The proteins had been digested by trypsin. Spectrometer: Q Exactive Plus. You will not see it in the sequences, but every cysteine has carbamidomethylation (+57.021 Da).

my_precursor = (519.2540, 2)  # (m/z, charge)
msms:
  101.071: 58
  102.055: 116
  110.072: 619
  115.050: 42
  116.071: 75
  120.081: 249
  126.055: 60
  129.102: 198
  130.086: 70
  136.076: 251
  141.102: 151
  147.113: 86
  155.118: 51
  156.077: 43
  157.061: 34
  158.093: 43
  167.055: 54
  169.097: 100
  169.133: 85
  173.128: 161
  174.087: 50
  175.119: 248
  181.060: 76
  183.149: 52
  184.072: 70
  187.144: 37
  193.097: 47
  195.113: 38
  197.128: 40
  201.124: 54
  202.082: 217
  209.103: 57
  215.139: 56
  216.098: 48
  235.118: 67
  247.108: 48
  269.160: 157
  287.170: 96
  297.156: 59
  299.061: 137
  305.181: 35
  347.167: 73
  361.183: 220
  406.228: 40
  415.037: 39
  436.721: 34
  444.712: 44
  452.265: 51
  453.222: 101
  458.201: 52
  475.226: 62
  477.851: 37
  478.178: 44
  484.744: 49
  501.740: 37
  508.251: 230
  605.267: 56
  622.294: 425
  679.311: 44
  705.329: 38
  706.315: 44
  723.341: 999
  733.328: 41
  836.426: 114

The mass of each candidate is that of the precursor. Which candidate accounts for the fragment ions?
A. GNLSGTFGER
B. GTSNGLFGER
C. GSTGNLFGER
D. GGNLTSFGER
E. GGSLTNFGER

E, peptide GGSLTNFGER. In terms of matched b and y ions, the counts are 3 for A, 3 for B, 3 for C, 4 for D and 8 for E.

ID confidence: 0.99
Annotation: 102.055 [Imm-E]; 115.050 [b2]; 120.081 [Imm-F]; 158.093 [y1-NH3]; 173.128 [SL-CO internal]; 174.087 [a3]; 175.119 [y1]; 184.072 [b3-H2O]; 187.144 [LT-CO internal]; 197.128 [LT-H2O internal]; 201.124 [SL internal]; 202.082 [b3]; 215.139 [LT internal]; 216.098 [TN internal]; 297.156 [b4-H2O]; 361.183 [y3]; 453.222 [y8-H2O^2]; 508.251 [y4]; 605.267 [y5-NH3]; 622.294 [y5]; 705.329 [y6-H2O]; 706.315 [y6-NH3]; 723.341 [y6]; 836.426 [y7]